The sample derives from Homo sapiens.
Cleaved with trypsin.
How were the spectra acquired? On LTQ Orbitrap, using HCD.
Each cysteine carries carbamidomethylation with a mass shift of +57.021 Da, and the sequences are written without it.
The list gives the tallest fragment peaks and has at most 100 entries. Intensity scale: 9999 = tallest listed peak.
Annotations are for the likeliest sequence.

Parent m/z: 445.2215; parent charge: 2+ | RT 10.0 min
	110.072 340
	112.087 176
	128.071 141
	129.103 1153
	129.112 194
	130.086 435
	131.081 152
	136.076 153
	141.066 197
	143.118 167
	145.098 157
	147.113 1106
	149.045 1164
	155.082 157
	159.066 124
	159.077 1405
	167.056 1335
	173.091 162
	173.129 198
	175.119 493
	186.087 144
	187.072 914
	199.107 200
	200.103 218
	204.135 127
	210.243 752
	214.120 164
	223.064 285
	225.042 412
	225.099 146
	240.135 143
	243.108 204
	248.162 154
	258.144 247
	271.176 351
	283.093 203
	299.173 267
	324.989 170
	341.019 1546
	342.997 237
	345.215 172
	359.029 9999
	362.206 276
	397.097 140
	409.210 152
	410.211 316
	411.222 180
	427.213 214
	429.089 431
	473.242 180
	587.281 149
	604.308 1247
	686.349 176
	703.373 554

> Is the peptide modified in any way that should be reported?
No, there is none to report.

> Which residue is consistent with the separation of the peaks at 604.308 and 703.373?
A difference of 99.065 is observed; it matches valine (V), residue mass 99.068.

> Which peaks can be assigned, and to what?
147.113,y1
248.162,y2
362.206,y3
604.308,y5
703.373,y6
187.072,b2
129.103,y1-H2O
130.086,y1-NH3
473.242,y4-NH3
587.281,y5-NH3
686.349,y6-NH3
159.077,a2
258.144,a3

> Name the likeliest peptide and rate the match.
DAVNQNTK
Confidence: 0.99

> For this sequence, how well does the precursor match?
The m/z calculates to 445.2223, so the error is -1.9 ppm.

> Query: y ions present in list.
y1, y2, y3, y5 and y6.

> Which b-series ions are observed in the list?
b2.

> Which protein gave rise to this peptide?
Eukaryotic elongation factor 2 kinase (EEF2K, O00418), residues 334 to 341.